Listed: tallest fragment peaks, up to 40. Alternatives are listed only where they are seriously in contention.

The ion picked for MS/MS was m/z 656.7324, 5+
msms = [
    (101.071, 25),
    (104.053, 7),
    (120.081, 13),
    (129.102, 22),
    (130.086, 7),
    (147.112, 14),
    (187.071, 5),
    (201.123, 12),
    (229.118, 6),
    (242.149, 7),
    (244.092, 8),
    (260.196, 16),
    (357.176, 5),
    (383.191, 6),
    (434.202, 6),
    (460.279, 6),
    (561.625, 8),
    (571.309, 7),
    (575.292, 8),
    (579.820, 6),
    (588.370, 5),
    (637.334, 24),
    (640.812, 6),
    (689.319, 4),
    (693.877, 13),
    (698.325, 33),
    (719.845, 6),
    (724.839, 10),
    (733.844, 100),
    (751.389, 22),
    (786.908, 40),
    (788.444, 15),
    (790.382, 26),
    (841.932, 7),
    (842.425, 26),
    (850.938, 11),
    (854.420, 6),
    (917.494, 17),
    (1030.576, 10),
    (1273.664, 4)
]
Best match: KKEKEFEETMDALQADIDQLEAEKAELK (prob. 99%)
Modifications: none | Formula: C141H231N35O52S | Calculated mass: 3278.6228 Da | Error: +0.9 ppm | Observed mass: 3278.626 Da
Peak labels:
- 147.112: y1 +K
- 260.196: y2 +L
- 460.279: y4 +AE
- 588.370: y5 +K
- 788.444: y7 +AE
- 917.494: y8 +E
- 1030.576: y9 +L
- 579.820: y10^2+ +Q
- 1273.664: y11 +D
- 637.334: y11^2+
- 693.877: y12^2+ +I
- 751.389: y13^2+ +D
- 786.908: y14^2+ +A
- 850.938: y15^2+ +Q
- 129.102: b2^2+ +KK
- 575.292: b9^2+
- 640.812: b10^2+ +M
- 698.325: b11^2+ +D
- 733.844: b12^2+ +A
- 790.382: b13^2+ +L
- 854.420: b14^2+ +Q
- 130.086: y1-17
- 571.309: y10-17^2+
- 841.932: y15-18^2+
- 842.425: y15-17^2+
- 689.319: b11-18^2+
- 724.839: b12-18^2+
- 187.071: int(DA)
- 201.123: int(DI-28)
- 229.118: int(DI)
- 242.149: int(LQ)
- 244.092: int(DQ)
- 357.176: int(IDQ)
- 101.071: imm Q
- 104.053: imm M
- 120.081: imm F

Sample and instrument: The sample under study is from Homo sapiens. Sample details: material: ejaculated spermatozoa. Proteins were subjected to digestion with trypsin. Peptide fragmentation: HCD.